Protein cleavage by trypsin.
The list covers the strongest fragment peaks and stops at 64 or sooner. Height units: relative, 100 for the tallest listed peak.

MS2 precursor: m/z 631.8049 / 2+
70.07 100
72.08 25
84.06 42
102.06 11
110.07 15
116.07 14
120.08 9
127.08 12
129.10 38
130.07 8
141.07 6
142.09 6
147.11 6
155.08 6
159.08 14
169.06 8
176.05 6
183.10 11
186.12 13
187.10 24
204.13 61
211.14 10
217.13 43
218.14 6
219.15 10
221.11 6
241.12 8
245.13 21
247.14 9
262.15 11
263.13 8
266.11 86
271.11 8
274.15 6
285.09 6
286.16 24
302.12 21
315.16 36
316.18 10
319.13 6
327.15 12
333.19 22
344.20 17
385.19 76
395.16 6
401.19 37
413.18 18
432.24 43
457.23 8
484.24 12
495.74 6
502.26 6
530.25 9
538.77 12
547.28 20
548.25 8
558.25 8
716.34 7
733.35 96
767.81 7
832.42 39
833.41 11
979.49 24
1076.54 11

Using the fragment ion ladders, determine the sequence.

The neutral mass of the precursor (m/z 631.8049, 2+) is 1261.595 Da.

y-ion series, C-terminus onward, starting at 19.018 (water plus a proton):
y1 147.11: +128.09 = K
y2 204.13: +57.02 = G
y4 432.24: +228.11 = a gap consistent with D + L/I, or E + V, or M + P
y5 547.28: +115.04 = D
y6 733.35: +186.07 = W
y7 832.42: +99.07 = V
y8 979.49: +147.07 = F
y9 1076.54: +97.05 = P
Gap from the last y ion to MH+: 186.06 = a gap consistent with W, or A + D, or E + G

b series, N-terminal end first, starting from the mass of a proton (1.007):
b? 530.25: +529.24 = an unassigned stretch
b? 716.34: +186.09 = W

Combined: [gap 186.06]PFVWD[gap 228.11]GK. These steps give only the mass of each gap.

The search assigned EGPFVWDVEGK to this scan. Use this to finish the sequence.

Gap 186.06 -> EG (186.064)
Gap 228.11 -> VE (228.111)
The peptide's calculated mass is 1261.598 Da.

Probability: 0.99
Matched peaks: 147.11 y1, 204.13 y2, 432.24 y4, 547.28 y5, 733.35 y6, 832.42 y7, 979.49 y8, 1076.54 y9, 538.77 y9²⁺, 530.25 b5, 716.34 b6, 129.10 y1-H2O, 186.12 y2-H2O, 315.16 y3-H2O, 169.06 b2-H2O, 266.11 b3-H2O, 413.18 b4-H2O, 102.06 a1, 502.26 a5, 155.08 int. GP, 217.13 int. PF-CO, 245.13 int. PF, 286.16 int. VW, 302.12 int. WD, 344.20 int. PFV, 548.25 int. FVWD, 70.07 immonium P, 72.08 immonium V, 120.08 immonium F, 218.14 int. PF-CO isotope